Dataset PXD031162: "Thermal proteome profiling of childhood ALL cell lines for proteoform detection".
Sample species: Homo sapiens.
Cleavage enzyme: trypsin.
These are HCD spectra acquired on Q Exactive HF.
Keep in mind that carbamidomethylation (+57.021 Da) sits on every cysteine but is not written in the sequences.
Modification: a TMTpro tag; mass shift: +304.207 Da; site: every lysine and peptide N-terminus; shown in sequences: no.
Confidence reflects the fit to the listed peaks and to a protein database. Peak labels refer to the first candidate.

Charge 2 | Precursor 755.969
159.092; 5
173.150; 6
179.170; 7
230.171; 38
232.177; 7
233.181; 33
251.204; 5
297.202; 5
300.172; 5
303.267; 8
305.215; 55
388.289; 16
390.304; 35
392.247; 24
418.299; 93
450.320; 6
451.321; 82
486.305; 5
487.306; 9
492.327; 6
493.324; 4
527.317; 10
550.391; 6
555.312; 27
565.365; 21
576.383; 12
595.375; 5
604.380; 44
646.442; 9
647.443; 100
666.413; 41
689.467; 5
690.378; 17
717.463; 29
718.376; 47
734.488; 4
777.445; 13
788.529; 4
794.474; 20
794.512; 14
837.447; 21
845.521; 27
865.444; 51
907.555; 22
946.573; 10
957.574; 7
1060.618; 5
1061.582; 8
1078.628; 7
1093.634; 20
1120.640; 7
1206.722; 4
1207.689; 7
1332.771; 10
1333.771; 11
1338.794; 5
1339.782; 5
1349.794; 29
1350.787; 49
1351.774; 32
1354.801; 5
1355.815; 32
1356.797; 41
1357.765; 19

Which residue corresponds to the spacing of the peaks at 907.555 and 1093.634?
Spacing 186.079 -> tryptophan (W), residue mass 186.079.

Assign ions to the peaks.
{"451.32": "y1 +K", "565.37": "y2 +N", "666.41": "y3 +T", "794.47": "y4 +Q", "907.56": "y5 +L", "1093.63": "y6 +W", "418.30": "b1 +L", "604.38": "b2 +W", "717.46": "b3 +L", "845.52": "b4 +Q", "946.57": "b5 +T", "1060.62": "b6 +N", "777.45": "y4-NH3", "390.30": "a1", "576.38": "a2", "689.47": "a3", "159.09": "imm. W", "305.22": "intact tag"}

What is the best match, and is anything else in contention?
- LWLQTNK, probability 0.99